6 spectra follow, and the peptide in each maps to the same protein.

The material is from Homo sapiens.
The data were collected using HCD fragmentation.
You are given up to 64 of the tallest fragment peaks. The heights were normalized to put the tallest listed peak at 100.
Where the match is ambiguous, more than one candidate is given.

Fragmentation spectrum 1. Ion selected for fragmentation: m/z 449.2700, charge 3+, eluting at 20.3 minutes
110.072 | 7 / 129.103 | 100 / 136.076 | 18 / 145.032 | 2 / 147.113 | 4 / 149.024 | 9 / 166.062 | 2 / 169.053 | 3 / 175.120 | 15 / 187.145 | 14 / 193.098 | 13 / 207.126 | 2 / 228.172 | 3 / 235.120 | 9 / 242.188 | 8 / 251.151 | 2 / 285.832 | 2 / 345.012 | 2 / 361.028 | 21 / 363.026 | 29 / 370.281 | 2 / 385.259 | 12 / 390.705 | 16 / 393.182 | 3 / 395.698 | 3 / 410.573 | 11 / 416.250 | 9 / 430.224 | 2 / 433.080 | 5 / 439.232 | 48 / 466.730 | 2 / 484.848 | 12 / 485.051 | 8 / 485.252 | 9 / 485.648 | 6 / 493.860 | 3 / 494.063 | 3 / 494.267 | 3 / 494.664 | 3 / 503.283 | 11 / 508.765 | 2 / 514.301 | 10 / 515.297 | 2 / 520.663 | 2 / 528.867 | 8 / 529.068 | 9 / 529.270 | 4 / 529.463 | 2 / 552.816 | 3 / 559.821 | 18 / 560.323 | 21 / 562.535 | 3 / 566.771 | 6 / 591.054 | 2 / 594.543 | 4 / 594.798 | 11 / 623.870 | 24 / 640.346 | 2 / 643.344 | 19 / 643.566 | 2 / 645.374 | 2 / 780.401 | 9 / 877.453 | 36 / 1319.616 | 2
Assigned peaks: 175.120 is y1, 385.259 is y3, 514.301 is y4, 643.344 is y5, 780.401 is y6, 390.705 is y6(2+), 877.453 is y7, 439.232 is y7(2+), 503.283 is y8(2+), 559.821 is y9(2+), 623.870 is y10(2+), 416.250 is y10(3+), 228.172 is b2, 430.224 is y7-H2O(2+), 370.281 is internal-KLK, 110.072 is imm(H), 560.323 is y9(2+) M+1
Possible peptides:
1. VKLKPHEEPLR (0.99)

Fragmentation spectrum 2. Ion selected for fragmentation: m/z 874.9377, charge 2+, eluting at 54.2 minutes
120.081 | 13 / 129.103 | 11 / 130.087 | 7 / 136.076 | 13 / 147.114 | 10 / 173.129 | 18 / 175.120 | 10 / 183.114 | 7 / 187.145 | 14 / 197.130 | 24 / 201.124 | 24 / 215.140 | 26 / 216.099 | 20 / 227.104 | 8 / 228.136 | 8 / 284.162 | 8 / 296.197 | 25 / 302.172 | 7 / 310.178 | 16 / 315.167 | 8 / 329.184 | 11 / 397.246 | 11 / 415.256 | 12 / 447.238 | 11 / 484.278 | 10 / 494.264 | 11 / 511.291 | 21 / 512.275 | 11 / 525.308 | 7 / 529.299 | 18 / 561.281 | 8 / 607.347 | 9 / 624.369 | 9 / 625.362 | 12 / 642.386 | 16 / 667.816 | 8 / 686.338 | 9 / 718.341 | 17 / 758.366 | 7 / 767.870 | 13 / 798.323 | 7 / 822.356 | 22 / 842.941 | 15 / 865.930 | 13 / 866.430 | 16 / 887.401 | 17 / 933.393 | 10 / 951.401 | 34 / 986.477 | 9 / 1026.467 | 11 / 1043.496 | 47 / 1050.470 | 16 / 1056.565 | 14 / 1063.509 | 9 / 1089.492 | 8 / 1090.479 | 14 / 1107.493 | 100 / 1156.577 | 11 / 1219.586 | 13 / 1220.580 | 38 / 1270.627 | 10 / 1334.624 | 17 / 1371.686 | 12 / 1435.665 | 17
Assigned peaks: 147.114 is y1, 310.178 is y2, 447.238 is y3, 561.281 is y4, 822.356 is y6, 951.401 is y7, 1050.470 is y8, 1107.493 is y9, 1220.580 is y10, 1334.624 is y11, 667.816 is y11(2+), 1435.665 is y12, 718.341 is y12(2+), 767.870 is y13(2+), 215.140 is b2, 415.256 is b4, 529.299 is b5, 642.386 is b6, 129.103 is y1-H2O, 130.087 is y1-NH3, 758.366 is y6-CH4SO, 887.401 is y7-CH4SO, 933.393 is y7-H2O, 986.477 is y8-CH4SO, 1043.496 is y9-CH4SO, 1089.492 is y9-H2O, 1090.479 is y9-NH3, 1156.577 is y10-CH4SO, 1270.627 is y11-CH4SO, 686.338 is y12-CH4SO(2+), 197.130 is b2-H2O, 296.197 is b3-H2O, 397.246 is b4-H2O, 511.291 is b5-H2O, 512.275 is b5-NH3, 624.369 is b6-H2O, 625.362 is b6-NH3, 187.145 is a2, 842.941 is p-CH4SO(2+), 865.930 is p-H2O(2+), 866.430 is p-NH3(2+), 173.129 is internal-TV-CO, 183.114 is internal-TV-H2O, 201.124 is internal-TV, 216.099 is internal-TN, 228.136 is internal-NL, 284.162 is internal-TVT-H2O, 302.172 is internal-TVT, 315.167 is internal-VTN, 329.184 is internal-TNL, 136.076 is imm(Y)
Possible peptides:
1. LTVTNLGVENM[+15.9949]NHYK (0.99)

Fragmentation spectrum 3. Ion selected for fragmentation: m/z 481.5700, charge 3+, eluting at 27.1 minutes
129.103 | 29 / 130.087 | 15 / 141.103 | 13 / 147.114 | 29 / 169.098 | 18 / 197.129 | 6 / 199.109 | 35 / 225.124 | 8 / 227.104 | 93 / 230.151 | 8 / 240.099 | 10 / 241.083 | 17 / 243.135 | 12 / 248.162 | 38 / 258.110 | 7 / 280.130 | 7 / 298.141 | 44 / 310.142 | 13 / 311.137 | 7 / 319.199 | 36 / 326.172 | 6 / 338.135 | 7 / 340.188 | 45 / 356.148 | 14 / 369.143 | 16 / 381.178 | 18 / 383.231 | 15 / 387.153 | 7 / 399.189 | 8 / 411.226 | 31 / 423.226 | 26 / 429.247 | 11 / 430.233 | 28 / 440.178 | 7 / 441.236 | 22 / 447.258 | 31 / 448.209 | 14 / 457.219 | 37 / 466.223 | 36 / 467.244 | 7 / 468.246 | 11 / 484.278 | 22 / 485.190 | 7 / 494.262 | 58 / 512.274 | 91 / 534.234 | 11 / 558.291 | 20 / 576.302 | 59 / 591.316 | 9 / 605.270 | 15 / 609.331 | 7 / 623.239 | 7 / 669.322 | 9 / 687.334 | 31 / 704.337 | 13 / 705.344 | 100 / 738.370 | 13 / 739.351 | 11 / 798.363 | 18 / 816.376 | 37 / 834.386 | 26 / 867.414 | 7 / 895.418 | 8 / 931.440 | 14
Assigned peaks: 147.114 is y1, 248.162 is y2, 319.199 is y3, 447.258 is y4, 576.302 is y5, 705.344 is y6, 834.386 is y7, 931.440 is y8, 466.223 is y8(2+), 169.098 is b2, 298.141 is b3, 411.226 is b4, 512.274 is b5, 609.331 is b6, 738.370 is b7, 867.414 is b8, 129.103 is y1-H2O, 130.087 is y1-NH3, 230.151 is y2-H2O, 429.247 is y4-H2O, 430.233 is y4-NH3, 558.291 is y5-H2O, 687.334 is y6-H2O, 816.376 is y7-H2O, 457.219 is y8-H2O(2+), 280.130 is b3-H2O, 494.262 is b5-H2O, 591.316 is b6-H2O, 141.103 is a2, 383.231 is a4, 484.278 is a5, 199.109 is internal-TP, 225.124 is internal-EL-H2O, 227.104 is internal-PE, 240.099 is internal-EQ-H2O, 243.135 is internal-EL, 258.110 is internal-EQ, 338.135 is internal-PEE-H2O, 340.188 is internal-PEL, 356.148 is internal-PEE, 369.143 is internal-EEQ-H2O, 387.153 is internal-EEQ, 441.236 is internal-PELT, 485.190 is internal-PEEE
Possible peptides:
1. APELTPEEEQATK (0.90)

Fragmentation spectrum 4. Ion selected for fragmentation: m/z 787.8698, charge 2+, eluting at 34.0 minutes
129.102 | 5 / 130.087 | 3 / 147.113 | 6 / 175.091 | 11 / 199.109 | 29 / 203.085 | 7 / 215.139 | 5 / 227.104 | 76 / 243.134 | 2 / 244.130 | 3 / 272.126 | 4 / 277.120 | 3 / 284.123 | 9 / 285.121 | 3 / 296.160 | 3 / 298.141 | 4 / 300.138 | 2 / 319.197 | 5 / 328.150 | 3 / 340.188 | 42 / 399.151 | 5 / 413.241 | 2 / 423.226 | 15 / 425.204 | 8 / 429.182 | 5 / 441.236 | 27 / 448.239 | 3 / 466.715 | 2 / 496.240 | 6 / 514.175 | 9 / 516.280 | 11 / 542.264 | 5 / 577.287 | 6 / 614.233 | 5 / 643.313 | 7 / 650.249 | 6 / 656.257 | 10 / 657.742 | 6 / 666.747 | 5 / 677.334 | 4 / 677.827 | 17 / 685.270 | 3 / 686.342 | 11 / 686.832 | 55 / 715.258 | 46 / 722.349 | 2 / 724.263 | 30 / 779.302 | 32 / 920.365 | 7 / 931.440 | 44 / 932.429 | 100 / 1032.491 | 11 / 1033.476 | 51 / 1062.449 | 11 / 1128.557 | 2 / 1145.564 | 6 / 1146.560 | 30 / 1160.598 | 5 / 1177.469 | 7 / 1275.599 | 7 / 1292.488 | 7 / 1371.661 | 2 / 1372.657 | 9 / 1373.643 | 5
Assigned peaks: 147.113 is y1, 319.197 is y3, 448.239 is y4, 577.287 is y5, 932.429 is y8, 466.715 is y8(2+), 1033.476 is y9, 1146.560 is y10, 1275.599 is y11, 1372.657 is y12, 686.832 is y12(2+), 722.349 is y13(2+), 203.085 is b2, 300.138 is b3, 429.182 is b4, 542.264 is b5, 643.313 is b6, 129.102 is y1-H2O, 130.087 is y1-NH3, 1128.557 is y10-H2O, 677.827 is y12-H2O(2+), 175.091 is a2, 298.141 is internal-APE, 328.150 is internal-TPE, 340.188 is internal-PEL, 441.236 is internal-PELT, 614.233 is internal-PEEEQ[+0.9840], 685.270 is internal-PEEEQ[+0.9840]A
Possible peptides:
1. MAPELTPEEEQ[+0.9840]ATK (0.99)

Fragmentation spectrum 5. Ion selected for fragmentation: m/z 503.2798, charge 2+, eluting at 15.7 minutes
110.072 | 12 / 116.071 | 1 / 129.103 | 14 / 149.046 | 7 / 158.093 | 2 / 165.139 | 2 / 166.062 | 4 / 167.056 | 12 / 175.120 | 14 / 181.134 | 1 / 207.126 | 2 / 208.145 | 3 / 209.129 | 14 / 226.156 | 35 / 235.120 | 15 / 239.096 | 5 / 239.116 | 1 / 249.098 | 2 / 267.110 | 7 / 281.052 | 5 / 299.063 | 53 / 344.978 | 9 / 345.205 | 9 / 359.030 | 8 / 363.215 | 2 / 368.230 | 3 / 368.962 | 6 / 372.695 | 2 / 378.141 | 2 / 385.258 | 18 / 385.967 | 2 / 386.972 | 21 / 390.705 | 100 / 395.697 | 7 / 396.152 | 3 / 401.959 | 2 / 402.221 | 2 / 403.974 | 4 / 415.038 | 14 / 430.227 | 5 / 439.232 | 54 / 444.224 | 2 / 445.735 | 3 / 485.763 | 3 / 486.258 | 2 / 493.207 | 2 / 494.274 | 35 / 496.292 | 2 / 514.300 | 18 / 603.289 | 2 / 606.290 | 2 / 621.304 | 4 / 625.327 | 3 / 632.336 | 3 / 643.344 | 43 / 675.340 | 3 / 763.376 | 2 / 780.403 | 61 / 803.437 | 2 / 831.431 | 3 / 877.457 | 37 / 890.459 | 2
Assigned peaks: 175.120 is y1, 385.258 is y3, 514.300 is y4, 643.344 is y5, 780.403 is y6, 390.705 is y6(2+), 877.457 is y7, 439.232 is y7(2+), 226.156 is b2, 363.215 is b3, 621.304 is b5, 831.431 is b7, 158.093 is y1-NH3, 368.230 is y3-NH3, 496.292 is y4-H2O, 625.327 is y5-H2O, 763.376 is y6-NH3, 430.227 is y7-H2O(2+), 208.145 is b2-H2O, 209.129 is b2-NH3, 345.205 is b3-H2O, 603.289 is b5-H2O, 494.274 is p-H2O(2+), 207.126 is internal-PH-CO, 235.120 is internal-PH, 239.116 is internal-HE-CO, 249.098 is internal-HE-H2O, 267.110 is internal-HE, 378.141 is internal-HEE-H2O, 396.152 is internal-HEE, 493.207 is internal-PHEE, 110.072 is imm(H)
Possible peptides:
1. KPHEEPLR (0.99)

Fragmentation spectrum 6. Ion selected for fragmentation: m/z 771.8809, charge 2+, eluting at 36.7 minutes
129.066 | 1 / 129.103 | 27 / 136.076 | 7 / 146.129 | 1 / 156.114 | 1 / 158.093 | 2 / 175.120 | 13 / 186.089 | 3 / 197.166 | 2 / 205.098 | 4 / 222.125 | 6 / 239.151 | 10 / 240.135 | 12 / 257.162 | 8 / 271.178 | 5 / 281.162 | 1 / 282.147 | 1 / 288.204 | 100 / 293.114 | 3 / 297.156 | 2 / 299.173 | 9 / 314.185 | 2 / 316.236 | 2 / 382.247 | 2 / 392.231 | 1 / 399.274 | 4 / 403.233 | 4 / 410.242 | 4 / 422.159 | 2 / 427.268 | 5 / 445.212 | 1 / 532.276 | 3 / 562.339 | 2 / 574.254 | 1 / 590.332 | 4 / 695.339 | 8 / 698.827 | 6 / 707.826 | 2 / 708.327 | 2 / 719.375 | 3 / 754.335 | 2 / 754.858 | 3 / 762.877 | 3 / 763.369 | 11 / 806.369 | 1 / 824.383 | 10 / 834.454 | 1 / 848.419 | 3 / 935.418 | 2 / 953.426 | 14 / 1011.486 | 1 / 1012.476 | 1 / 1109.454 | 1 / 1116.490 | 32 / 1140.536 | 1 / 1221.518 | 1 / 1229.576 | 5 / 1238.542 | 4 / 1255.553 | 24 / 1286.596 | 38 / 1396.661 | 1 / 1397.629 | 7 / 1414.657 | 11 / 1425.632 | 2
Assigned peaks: 175.120 is y1, 288.204 is y2, 403.233 is y3, 532.276 is y4, 695.339 is y5, 824.383 is y6, 953.426 is y7, 1116.490 is y8, 1229.576 is y9, 1286.596 is y10, 1414.657 is y11, 707.826 is y11(2+), 257.162 is b2, 314.185 is b3, 427.268 is b4, 590.332 is b5, 719.375 is b6, 848.419 is b7, 1011.486 is b8, 1140.536 is b9, 1255.553 is b10, 158.093 is y1-NH3, 271.178 is y2-NH3, 806.369 is y6-H2O, 935.418 is y7-H2O, 1397.629 is y11-NH3, 698.827 is y11-H2O(2+), 239.151 is b2-H2O, 240.135 is b2-NH3, 297.156 is b3-NH3, 410.242 is b4-NH3, 399.274 is a4, 562.339 is a5, 762.877 is p-H2O(2+), 763.369 is p-NH3(2+), 186.089 is internal-QG, 293.114 is internal-YE, 299.173 is internal-QGI, 422.159 is internal-YEE, 136.076 is imm(Y), 708.327 is y11(2+) M+1
Possible peptides:
1. KQGIYEEYEDIR (0.99)

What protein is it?
Tyrosine-protein phosphatase non-receptor type 9 (PTPN9, P43378).

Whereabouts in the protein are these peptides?
MAPELTPEEEQATK (11-24), APELTPEEEQATK (12-24), VKLKPHEEPLR (78-88), KPHEEPLR (81-88), KQGIYEEYEDIR (300-311), LTVTNLGVENMNHYK (429-443).

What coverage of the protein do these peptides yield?
Of 593 residues, they cover 52 (9%).